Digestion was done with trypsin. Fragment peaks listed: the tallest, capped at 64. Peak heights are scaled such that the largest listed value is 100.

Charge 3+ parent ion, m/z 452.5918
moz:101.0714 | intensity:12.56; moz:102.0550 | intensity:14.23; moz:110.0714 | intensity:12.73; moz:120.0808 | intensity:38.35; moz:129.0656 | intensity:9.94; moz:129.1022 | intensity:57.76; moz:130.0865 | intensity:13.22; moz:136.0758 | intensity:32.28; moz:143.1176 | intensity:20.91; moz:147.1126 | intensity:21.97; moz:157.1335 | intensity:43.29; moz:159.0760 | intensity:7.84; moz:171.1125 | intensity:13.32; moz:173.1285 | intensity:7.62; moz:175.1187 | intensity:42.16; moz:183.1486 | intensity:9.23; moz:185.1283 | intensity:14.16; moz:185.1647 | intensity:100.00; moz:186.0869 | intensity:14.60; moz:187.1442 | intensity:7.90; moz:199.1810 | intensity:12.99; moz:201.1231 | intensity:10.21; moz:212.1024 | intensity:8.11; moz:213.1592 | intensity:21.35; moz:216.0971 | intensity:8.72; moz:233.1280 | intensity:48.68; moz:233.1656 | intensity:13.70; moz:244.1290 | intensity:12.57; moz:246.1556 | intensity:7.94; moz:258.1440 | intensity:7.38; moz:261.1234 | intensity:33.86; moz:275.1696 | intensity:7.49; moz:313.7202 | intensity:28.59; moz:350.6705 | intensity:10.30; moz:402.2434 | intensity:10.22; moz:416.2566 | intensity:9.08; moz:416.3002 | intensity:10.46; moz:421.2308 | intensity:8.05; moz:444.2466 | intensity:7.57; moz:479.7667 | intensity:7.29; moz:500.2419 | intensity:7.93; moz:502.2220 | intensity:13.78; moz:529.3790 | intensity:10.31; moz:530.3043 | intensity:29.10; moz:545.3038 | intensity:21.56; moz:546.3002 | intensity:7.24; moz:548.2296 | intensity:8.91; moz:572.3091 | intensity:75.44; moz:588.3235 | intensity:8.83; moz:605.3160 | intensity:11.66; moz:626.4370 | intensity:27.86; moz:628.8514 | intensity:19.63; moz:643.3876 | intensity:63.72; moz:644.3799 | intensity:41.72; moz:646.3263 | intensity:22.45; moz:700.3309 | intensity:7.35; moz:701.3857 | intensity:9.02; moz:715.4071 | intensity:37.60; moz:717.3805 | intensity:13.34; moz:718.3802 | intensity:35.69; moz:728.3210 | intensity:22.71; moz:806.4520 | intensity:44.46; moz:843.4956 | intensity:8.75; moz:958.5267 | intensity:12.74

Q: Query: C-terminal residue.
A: Arginine (R).

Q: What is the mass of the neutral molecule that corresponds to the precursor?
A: 1354.754 Da = 3 × (m/z − 1.00728).

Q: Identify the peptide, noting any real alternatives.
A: VIGQDKAVEAVAR
Confidence in the match: confident

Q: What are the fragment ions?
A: 175.1187 -> y1 | 246.1556 -> y2 | 416.2566 -> y4 | 545.3038 -> y5 | 644.3799 -> y6 | 715.4071 -> y7 | 843.4956 -> y8 | 958.5267 -> y9 | 479.7667 -> y9 2+ | 572.3091 -> y11 2+ | 628.8514 -> y12 2+ | 213.1592 -> b2 | 185.1647 -> a2 | 101.0714 -> Q immonium | 102.0550 -> E immonium

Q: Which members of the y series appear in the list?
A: y1, y2, y4, y5, y6, y7, y8, y9, y11 and y12.

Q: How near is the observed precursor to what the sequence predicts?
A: Calc. m/z 452.5929, error -2.4 ppm.

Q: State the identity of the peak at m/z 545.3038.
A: Ion: y5. m/z: 545.3038. Corresponds to the last 5 residues (EAVAR), charge 1+.